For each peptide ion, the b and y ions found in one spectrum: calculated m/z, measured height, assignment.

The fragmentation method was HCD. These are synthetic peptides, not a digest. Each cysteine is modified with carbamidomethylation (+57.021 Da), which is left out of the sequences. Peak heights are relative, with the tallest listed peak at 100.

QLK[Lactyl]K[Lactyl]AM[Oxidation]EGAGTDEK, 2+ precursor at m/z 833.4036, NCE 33
(147.113 45%) y_1
(276.155 36%) y_2
(391.182 17%) y_3
(442.266 48%) b_3
(549.251 64%) y_5
(620.289 18%) y_6
(677.310 54%) y_7
(712.832 21%) y_12++
(806.353 20%) y_8
(953.388 31%) y_9
(1024.425 100%) y_10
(1224.541 44%) y_11

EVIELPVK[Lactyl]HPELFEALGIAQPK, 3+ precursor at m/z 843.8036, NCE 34
(147.113 12%) y_1
(229.118 82%) b_2
(244.166 88%) y_2
(342.202 29%) b_3
(372.224 8%) y_3
(443.261 22%) y_4
(471.245 31%) b_4
(537.303 2%) y_10++
(556.345 9%) y_5
(584.329 9%) b_5
(613.367 35%) y_6
(706.893 2%) y_13++
(726.451 12%) y_7
(775.422 14%) y_14++
(797.488 15%) y_8
(875.480 11%) y_15++
(925.015 2%) y_16++
(926.531 9%) y_9
(973.541 71%) y_17++
(1030.083 21%) y_18++
(1073.599 14%) y_10
(1094.604 10%) y_19++
(1151.146 9%) y_20++
(1186.683 7%) y_11
(1315.726 6%) y_12
(1412.778 100%) y_13
(1549.837 21%) y_14
(1749.953 2%) y_15
(1946.075 2%) y_17

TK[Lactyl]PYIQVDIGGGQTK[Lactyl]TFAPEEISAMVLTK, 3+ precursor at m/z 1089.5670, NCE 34
(147.113 9%) y_1
(248.160 12%) y_2
(302.171 57%) b_2
(361.245 17%) y_3
(375.215 3%) y_7++
(399.224 5%) b_3
(460.313 9%) y_4
(562.287 10%) b_4
(591.353 10%) y_5
(609.326 13%) y_11++
(662.391 11%) y_6
(675.371 31%) b_5
(749.423 24%) y_7
(803.430 7%) b_6
(862.507 9%) y_8
(902.498 5%) b_7
(991.549 15%) y_9
(1017.525 9%) b_8
(1120.592 6%) y_10
(1130.609 9%) b_9
(1187.631 3%) b_10
(1217.645 100%) y_11
(1288.682 38%) y_12
(1429.732 7%) b_13
(1435.750 24%) y_13
(1530.780 8%) b_14
(1536.798 18%) y_14

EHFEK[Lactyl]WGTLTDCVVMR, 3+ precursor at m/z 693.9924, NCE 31
(175.119 74%) y_1
(267.109 66%) b_2
(306.159 31%) y_2
(332.667 6%) y_5++
(405.228 75%) y_3
(414.177 39%) b_3
(465.211 9%) b_6++
(493.722 18%) b_7++
(504.296 44%) y_4
(543.220 28%) b_4
(544.246 25%) b_8++
(547.770 1%) y_9++
(651.312 9%) b_10++
(708.825 4%) b_11++
(743.336 100%) b_5
(887.909 4%) b_14++
(929.415 32%) b_6
(975.964 2%) y_15++
(986.437 15%) b_7
(993.486 6%) y_8
(1087.484 23%) b_8
(1151.555 22%) y_10
(1200.568 7%) b_9

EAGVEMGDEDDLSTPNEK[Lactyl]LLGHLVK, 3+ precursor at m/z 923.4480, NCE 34
(147.113 11%) y_1
(201.087 9%) b_2
(246.181 7%) y_2
(258.108 29%) b_3
(357.177 12%) b_4
(359.265 9%) y_3
(486.219 8%) b_5
(496.324 8%) y_4
(553.346 33%) y_5
(660.388 26%) y_11++
(666.430 24%) y_6
(710.912 4%) y_12++
(754.428 3%) y_13++
(779.514 18%) y_7
(810.970 2%) y_14++
(918.351 2%) b_9
(979.630 15%) y_8
(990.518 3%) y_17++
(1048.031 10%) y_18++
(1076.542 4%) y_19++
(1108.672 11%) y_9
(1142.062 3%) y_20++
(1148.405 8%) b_11
(1222.715 8%) y_10
(1319.768 100%) y_11
(1420.816 22%) y_12
(1507.848 27%) y_13
(1620.932 4%) y_14

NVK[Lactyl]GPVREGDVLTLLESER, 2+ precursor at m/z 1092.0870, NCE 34
(175.119 92%) y_1
(214.119 19%) b_2
(304.162 11%) y_2
(391.194 50%) y_3
(414.235 27%) b_3
(520.236 13%) y_4
(612.323 7%) b_11++
(633.320 12%) y_5
(746.404 8%) y_6
(847.452 13%) y_7
(856.963 13%) y_15++
(952.521 17%) b_8
(960.536 15%) y_8
(1059.604 97%) y_9
(1124.569 100%) b_10
(1231.653 26%) y_11
(1336.722 14%) b_12
(1360.695 30%) y_12
(1437.770 11%) b_13
(1792.980 14%) b_16

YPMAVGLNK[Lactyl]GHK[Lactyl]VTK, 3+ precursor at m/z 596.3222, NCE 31
(147.113 42%) y_1
(248.160 43%) y_2
(261.123 49%) b_2
(274.176 1%) y_4++
(342.706 3%) y_5++
(347.229 18%) y_3
(371.216 28%) y_6++
(392.164 9%) b_3
(463.201 11%) b_4
(471.274 11%) y_7++
(523.771 1%) b_9++
(528.296 27%) y_8++
(547.345 16%) y_4
(552.281 3%) b_10++
(562.269 8%) b_5
(584.838 10%) y_9++
(613.349 93%) y_10++
(619.291 3%) b_6
(620.811 3%) b_11++
(662.883 59%) y_11++
(684.404 20%) y_5
(698.401 100%) y_12++
(720.869 3%) b_12++
(732.375 3%) b_7
(741.425 45%) y_6
(763.922 70%) y_13++
(770.403 3%) b_13++
(812.448 28%) y_14++
(846.418 3%) b_8
(941.541 15%) y_7
(1055.584 31%) y_8
(1168.668 4%) y_9
(1225.690 26%) y_10
(1324.758 7%) y_11
(1395.795 2%) y_12